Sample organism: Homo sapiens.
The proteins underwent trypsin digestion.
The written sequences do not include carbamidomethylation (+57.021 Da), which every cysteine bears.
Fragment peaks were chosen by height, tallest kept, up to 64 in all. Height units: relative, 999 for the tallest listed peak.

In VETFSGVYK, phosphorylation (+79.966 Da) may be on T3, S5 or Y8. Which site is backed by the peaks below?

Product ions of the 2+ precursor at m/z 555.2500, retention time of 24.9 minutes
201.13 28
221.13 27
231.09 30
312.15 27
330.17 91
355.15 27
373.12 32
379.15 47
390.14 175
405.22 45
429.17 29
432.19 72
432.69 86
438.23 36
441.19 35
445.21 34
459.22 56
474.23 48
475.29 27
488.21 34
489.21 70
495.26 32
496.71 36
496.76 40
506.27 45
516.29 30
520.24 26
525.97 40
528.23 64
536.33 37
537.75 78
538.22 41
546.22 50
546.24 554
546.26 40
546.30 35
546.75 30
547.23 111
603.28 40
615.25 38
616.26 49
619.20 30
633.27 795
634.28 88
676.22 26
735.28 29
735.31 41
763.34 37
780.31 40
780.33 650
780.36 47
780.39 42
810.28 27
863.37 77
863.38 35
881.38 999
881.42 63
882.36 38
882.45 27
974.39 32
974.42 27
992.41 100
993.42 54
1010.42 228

Site assignment: Y8 (VETFSGVY(+79.97)K). There is a fit between y_2 at 390.14 and y_3 at 489.21 and Y8, and none between y_2 at 390.14 and y_3 at 489.21 and S5. What is seen for y_2 at 390.14, y_5 at 633.27 and y_6 at 780.33 fits Y8 and does not fit T3.

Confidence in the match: confident
Annotated peaks:
312.15 → b_3-H2O
330.17 → b_3
373.12 → y_2-NH3
390.14 → y_2
432.19 → y_7-H2O 2+
441.19 → y_7 2+
459.22 → b_4-H2O
489.21 → y_3
496.71 → y_8-H2O 2+
546.24 → y_4
546.26 → b_5-H2O
603.28 → b_6-H2O
615.25 → y_5-H2O
633.27 → y_5
780.33 → y_6
863.37 → y_7-H2O
881.38 → y_7
992.41 → y_8-H2O
1010.42 → y_8